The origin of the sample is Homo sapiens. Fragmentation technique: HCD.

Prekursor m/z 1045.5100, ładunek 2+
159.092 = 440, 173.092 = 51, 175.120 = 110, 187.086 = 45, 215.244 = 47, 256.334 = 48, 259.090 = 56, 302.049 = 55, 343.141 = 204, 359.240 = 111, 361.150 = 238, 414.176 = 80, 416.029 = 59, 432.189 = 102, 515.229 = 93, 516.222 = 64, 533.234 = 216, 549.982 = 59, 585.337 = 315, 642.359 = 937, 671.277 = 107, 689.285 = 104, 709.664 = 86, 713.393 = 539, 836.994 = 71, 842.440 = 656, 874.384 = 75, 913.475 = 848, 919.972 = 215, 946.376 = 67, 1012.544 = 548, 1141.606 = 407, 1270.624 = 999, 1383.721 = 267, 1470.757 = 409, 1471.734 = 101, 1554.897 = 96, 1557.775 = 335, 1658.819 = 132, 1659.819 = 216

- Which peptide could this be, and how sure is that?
  #1 SSWATSSIEEVAEAGPEALR (secure, 99%)

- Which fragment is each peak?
  159.09 immonium W, 173.09 internal-AT, 175.12 y1+, 343.14 b3-H2O+, 359.24 y3+, 361.15 b3+, 414.18 b4-H2O+, 432.19 b4+, 515.23 b5-H2O+, 533.23 b5+, 585.34 y5+, 642.36 y6+, 689.29 b7-H2O+, 713.39 y7+, 842.44 y8+, 913.48 y9+, 1012.54 y10+, 1270.62 y12+, 1383.72 y13+, 1470.76 y14+, 1557.78 y15+, 1658.82 y16+, 1659.82 y16+ isotope

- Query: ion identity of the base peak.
  The identity of the m/z 1270.624 peak is y12+: the last 12 residues (EEVAEAGPEALR), charge 1+.